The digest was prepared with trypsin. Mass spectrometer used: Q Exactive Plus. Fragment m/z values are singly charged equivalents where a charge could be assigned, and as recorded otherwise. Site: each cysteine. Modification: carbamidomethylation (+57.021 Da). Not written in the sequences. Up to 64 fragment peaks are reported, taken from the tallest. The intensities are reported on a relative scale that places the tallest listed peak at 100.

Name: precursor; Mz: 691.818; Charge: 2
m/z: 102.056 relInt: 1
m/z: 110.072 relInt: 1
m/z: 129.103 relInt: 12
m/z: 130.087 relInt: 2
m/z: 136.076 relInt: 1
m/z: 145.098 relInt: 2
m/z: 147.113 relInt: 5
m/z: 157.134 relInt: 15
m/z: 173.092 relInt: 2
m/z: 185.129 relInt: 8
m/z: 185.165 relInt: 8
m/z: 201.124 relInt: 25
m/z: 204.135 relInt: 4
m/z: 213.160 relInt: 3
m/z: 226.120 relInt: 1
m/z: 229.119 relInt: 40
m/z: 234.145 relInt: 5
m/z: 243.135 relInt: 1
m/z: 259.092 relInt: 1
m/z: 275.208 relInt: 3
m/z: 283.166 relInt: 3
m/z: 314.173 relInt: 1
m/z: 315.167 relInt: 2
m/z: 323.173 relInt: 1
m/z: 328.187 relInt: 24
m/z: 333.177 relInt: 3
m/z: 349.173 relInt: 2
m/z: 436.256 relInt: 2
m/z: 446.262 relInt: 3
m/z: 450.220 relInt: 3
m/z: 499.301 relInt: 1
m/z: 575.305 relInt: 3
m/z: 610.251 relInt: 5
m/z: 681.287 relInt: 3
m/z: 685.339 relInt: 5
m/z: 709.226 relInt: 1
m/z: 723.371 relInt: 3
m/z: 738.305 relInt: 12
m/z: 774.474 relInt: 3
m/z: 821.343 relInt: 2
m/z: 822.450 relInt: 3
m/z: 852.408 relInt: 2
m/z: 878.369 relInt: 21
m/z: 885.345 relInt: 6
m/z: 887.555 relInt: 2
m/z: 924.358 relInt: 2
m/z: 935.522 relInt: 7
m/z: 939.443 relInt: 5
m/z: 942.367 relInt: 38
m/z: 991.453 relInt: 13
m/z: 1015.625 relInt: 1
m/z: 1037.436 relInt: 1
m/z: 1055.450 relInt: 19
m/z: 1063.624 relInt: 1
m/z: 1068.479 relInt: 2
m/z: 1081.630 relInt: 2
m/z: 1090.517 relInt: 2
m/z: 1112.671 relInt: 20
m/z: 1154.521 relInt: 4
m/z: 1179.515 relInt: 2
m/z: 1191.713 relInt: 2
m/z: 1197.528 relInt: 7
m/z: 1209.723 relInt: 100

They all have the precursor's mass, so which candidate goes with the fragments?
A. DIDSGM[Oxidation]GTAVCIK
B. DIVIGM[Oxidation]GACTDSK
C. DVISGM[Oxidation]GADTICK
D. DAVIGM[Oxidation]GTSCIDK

B, peptide DIVIGM[Oxidation]GACTDSK. The counts of b and y ions that match are 3 for A, 13 for B, 3 for C and 1 for D.

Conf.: 99%
Labelled peaks:
ion	m/z
y1-H2O	129.103
y1-NH3	130.087
y1	147.113
IV-CO internal	185.165
a2	201.124
IV internal	213.160
b2	229.119
y2	234.145
b3	328.187
y3	349.173
y4	450.220
y5	610.251
y6	681.287
y7	738.305
y8-CH4SO	821.343
y9-CH4SO	878.369
y8	885.345
y9-H2O	924.358
y9	942.367
y10-CH4SO	991.453
y10-H2O	1037.436
y10	1055.450
y11-CH4SO	1090.517
y11	1154.521